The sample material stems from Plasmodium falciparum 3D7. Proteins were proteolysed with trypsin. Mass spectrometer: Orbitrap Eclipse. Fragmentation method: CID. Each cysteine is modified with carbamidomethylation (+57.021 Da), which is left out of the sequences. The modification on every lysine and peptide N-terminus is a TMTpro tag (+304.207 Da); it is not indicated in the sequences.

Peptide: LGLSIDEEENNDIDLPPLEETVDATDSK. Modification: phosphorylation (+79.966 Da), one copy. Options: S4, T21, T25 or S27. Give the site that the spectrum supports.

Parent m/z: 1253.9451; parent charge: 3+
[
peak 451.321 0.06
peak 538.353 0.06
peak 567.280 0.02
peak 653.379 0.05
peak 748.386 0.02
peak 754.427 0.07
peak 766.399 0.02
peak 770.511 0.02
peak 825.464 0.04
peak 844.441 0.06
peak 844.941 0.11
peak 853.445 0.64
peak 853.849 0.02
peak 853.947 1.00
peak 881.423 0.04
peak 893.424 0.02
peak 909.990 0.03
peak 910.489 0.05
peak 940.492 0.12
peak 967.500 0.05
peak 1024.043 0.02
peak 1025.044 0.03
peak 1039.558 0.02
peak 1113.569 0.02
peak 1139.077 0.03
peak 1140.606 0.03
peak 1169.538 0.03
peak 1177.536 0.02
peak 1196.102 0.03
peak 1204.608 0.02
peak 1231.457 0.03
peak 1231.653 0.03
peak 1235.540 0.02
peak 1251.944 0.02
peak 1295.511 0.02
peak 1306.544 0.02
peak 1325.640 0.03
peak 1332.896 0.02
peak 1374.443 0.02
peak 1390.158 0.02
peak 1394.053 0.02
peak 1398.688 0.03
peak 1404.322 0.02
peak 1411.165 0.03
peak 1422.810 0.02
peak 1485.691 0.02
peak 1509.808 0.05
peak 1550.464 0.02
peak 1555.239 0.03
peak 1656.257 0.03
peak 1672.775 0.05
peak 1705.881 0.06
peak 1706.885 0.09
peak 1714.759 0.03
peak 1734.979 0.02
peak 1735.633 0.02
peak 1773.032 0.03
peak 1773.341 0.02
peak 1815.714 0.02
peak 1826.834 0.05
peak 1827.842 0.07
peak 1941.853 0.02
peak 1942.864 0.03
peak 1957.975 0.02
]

S4 fits y13++ at 853.445, y13 at 1705.881 and b13 at 1826.834; the alternative, T21, fails to. S4 accounts for y4 at 754.427, y13++ at 853.445 and y6 at 940.492, which T25 cannot do. The evidence from y4 at 754.427, y13++ at 853.445 and y6 at 940.492 fits S4 and not S27. The position is S4, as in LGLS(+79.97)IDEEENNDIDLPPLEETVDATDSK.

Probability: 0.99
Assignments:
y1 451.321
y2 538.353
y3 653.379
y4 754.427
b5-H3PO4 770.511
y5 825.464
y13-H2O++ 844.441
y13-H2O++ isotope 844.941
y13++ 853.445
y13++ isotope 853.947
y14++ 909.990
y14++ isotope 910.489
y6 940.492
y15++ 967.500
y16++ 1024.043
y7 1039.558
y8 1140.606
y10 1398.688
y13 1705.881
y13 isotope 1706.885
b13 1826.834
b13 isotope 1827.842
b14 1941.853
b14 isotope 1942.864